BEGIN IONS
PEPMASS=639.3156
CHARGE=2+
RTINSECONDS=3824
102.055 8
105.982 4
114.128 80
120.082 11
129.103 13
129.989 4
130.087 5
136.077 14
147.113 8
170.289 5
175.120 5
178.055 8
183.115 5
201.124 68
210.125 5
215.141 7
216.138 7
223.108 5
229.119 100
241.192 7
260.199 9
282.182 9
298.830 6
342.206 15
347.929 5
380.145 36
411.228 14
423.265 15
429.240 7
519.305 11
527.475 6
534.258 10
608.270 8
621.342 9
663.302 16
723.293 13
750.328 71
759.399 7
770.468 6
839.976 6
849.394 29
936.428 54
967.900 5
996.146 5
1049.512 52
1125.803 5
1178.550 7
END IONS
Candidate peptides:
* VELSVSEGNESK [firm]
Modified residues: none; Chemical formula: C52H88N14O23; Theoretical neutral mass: 1276.6147 Da; Mass error: +1.5 ppm; Matched intensity: 60%; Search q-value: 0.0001; From protein: Protein SQS1 (SQS1, P53866); Protein's organism: Saccharomyces cerevisiae; Neutral mass: 1276.617 Da; Stretches of unproven order: G8-S11
Peak identities: immonium E at 102.06, y1-18 at 129.10, y1-17 at 130.09, y1 at 147.11, a2 at 201.12, y2-18 at 216.14, b2 at 229.12, b3 at 342.21, b4-18 at 411.23, b4 at 429.24, y5 at 534.26, y6 at 663.30, y7 at 750.33, y8 at 849.39, y9 at 936.43, y10 at 1049.51, y11 at 1178.55

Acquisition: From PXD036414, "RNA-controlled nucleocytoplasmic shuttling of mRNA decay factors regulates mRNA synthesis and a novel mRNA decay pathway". Source species: Saccharomyces cerevisiae. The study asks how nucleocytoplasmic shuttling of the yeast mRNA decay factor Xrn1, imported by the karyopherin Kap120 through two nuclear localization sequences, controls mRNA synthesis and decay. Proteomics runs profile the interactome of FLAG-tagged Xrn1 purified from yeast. Conditions of this sample: treatment: anti-FLAG pull-down (bait Xrn1-FLAG); extract: SDS-PAGE in-gel tryptic digest. Proteins were proteolysed with trypsin. Instrument: Q Exactive, HCD.